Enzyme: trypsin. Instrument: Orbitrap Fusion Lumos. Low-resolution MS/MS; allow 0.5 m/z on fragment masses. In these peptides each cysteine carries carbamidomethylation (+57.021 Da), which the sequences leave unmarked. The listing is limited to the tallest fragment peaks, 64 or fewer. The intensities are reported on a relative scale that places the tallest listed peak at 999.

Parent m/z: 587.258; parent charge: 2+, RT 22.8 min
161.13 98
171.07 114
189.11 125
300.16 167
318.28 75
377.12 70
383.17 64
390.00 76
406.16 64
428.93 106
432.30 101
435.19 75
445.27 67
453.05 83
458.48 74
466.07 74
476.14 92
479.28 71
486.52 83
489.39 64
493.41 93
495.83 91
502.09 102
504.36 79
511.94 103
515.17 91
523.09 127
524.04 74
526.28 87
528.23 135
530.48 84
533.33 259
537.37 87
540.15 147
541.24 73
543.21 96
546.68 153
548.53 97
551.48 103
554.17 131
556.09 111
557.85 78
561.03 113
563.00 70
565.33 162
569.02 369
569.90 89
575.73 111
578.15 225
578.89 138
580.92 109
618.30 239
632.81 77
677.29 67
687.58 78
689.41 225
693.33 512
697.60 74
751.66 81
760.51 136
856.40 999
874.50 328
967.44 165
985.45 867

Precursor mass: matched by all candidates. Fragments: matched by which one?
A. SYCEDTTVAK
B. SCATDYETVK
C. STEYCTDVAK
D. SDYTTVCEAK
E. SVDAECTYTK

C, STEYCTDVAK.

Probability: 99%
Marked peaks: 161.13 is a2+ | 171.07 is b2-H2O+ | 189.11 is b2+ | 300.16 is b3-H2O+ | 318.28 is b3+ | 428.93 is y7++ | 432.30 is y4+ | 493.41 is y8++ | 533.33 is y5+ | 578.15 is precursor-H2O++ | 693.33 is y6+ | 856.40 is y7+ | 967.44 is y8-H2O+ | 985.45 is y8+